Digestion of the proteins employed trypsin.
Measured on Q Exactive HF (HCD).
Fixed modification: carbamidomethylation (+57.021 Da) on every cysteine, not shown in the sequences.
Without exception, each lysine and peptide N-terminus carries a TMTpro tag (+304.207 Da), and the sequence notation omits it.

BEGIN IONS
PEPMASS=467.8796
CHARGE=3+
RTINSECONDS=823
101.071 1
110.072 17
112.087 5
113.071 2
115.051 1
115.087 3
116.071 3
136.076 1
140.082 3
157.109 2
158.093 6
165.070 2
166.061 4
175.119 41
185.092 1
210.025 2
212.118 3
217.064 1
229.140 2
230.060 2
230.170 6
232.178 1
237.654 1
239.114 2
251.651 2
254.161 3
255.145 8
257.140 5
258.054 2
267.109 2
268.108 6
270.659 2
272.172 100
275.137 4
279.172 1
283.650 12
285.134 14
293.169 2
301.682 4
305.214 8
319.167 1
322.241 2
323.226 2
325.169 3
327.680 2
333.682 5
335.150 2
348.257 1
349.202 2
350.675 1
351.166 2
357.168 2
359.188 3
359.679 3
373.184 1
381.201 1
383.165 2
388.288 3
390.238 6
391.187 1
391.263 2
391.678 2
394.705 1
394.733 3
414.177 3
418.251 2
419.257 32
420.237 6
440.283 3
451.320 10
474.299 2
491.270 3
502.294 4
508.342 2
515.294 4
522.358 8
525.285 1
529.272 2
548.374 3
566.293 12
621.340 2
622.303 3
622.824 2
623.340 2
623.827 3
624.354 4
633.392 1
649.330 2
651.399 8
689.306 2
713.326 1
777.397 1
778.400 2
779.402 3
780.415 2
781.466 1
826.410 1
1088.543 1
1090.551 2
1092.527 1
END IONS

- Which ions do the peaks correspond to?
  272.17: y2, 175.12: y1, 419.26: b1, 566.29: b2, 305.21: cleaved tag, 255.15: y2-NH3, 158.09: y1-NH3, 112.09: immonium R-NH3, 502.29: b2-CH4SO, 254.16: y2-H2O, 529.27: y5, 391.26: a1, 649.33: b3-CH4SO, 157.11: y1-H2O, 689.31: y6, 713.33: b3

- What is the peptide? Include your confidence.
  - NM[Oxidation]M[Oxidation]CAADPR - 99%

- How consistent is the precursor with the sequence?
  The calculated value is m/z 467.8797, and the resulting error is -0.1 ppm.

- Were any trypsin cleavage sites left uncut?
  None present.

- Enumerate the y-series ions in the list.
  y1, y2, y5 and y6.